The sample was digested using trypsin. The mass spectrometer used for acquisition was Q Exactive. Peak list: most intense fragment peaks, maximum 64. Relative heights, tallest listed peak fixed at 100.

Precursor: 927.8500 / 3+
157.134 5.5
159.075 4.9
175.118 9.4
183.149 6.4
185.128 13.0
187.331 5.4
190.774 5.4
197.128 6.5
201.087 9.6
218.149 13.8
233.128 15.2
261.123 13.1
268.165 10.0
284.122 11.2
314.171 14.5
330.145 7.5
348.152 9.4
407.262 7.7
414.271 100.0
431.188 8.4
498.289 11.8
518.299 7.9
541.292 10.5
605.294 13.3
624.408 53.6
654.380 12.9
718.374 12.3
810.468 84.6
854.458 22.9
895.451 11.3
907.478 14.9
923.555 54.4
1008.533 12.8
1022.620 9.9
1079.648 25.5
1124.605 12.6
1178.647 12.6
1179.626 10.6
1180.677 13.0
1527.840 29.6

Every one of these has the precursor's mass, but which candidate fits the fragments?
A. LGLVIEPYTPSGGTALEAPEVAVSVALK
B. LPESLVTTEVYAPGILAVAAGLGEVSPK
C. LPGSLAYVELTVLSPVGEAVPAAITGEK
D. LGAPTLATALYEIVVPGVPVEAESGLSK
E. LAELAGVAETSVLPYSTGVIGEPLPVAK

E, sequence LAELAGVAETSVLPYSTGVIGEPLPVAK.

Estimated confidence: 0.99
Peak assignments:
- 414.271: y4
- 810.468: y8
- 923.555: y9
- 624.408: y6
- 1527.840: y15
- 1079.648: y11
- 854.458: b9
- 233.128: internal PY-CO
- 314.171: b3
- 218.149: y2
- 605.294: internal PYSTGV
- 261.123: internal PY
- 1180.677: y12
- 185.128: b2
- 654.380: b7
- 498.289: b5
- 284.122: internal GEP
- 268.165: internal PVA
- 1022.620: y10
- 201.087: internal AE
- 348.152: internal PYS
- 407.262: internal PLPV
- 330.145: internal PYS-H2O
- 197.128: internal PV
- 157.134: a2
- 159.075: internal TG